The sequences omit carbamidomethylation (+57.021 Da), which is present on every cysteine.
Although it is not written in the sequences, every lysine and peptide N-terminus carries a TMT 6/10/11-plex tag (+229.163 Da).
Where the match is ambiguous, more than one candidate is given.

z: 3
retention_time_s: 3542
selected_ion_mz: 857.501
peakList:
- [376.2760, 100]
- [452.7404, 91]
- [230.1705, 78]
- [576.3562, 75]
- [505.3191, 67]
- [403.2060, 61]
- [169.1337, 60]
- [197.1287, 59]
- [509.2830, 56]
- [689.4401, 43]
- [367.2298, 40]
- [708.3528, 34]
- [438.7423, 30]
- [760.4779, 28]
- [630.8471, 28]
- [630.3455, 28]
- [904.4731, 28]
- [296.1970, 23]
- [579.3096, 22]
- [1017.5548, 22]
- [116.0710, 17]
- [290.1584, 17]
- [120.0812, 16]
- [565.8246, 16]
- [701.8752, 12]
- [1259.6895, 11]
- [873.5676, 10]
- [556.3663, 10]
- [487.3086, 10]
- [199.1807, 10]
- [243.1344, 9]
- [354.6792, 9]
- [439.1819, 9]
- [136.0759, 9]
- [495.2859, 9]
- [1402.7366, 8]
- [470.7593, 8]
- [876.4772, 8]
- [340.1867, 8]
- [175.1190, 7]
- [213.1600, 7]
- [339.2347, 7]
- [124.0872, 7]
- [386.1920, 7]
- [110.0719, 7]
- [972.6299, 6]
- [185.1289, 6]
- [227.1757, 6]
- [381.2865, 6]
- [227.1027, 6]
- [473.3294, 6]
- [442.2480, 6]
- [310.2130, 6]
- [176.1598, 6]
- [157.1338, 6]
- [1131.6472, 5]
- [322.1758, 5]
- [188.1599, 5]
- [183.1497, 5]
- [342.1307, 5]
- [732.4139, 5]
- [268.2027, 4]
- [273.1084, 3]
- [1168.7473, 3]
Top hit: HPDEPVLLEE[+14.0157]PVVLALAEK
Probability correct: 0.90
Formula: C113[13C]8H198N24[15N]2O34
Share of listed intensity explained: 88%
Species: Mus musculus
Neutral mass: 2569.481 Da
Residues whose order the peaks leave open: P2-D3, P11-V12
Annotated peaks:
110.0719,immonium H
157.1338,LA-CO internal
169.1337,PV-CO internal
185.1289,LA internal
197.1287,PV internal
199.1807,LL-CO internal
213.1600,VL internal
227.1027,EP internal
227.1757,LL internal
230.1705,tag ion
243.1344,LE internal
273.1084,EE[+14.0157] internal
290.1584,b3++
296.1970,PVV internal
310.2130,PVL internal
322.1758,E[+14.0157]PV-H2O internal
339.2347,a1
340.1867,E[+14.0157]PV internal
342.1307,PDE internal
354.6792,b4++
367.2298,b1
376.2760,y1
386.1920,LEE[+14.0157] internal
403.2060,b5++
439.1819,PDEP internal
452.7404,b6++
487.3086,y2-H2O
505.3191,y2
509.2830,b7++
565.8246,b8++
576.3562,y3
579.3096,b3
630.3455,b9++
630.8471,b9++ M+1
689.4401,y4
701.8752,b10++
708.3528,b4
760.4779,y5
873.5676,y6
876.4772,a6
904.4731,b6
972.6299,y7
1017.5548,b7
1168.7473,y9
1259.6895,b9
1402.7366,b10

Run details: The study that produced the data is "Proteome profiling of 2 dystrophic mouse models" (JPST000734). Species: Mus musculus. Sample details: strain: C57BL/6 background; material: tibialis anterior muscle; health: mixed: healthy and Duchenne muscular dystrophy models; multiplexed genotypes: wild type, mdx, mdx52 (3 mice each); fraction: IEF fraction 42. The digestion used trypsin. Fragmentation was carried out by HCD, with Q Exactive as the instrument.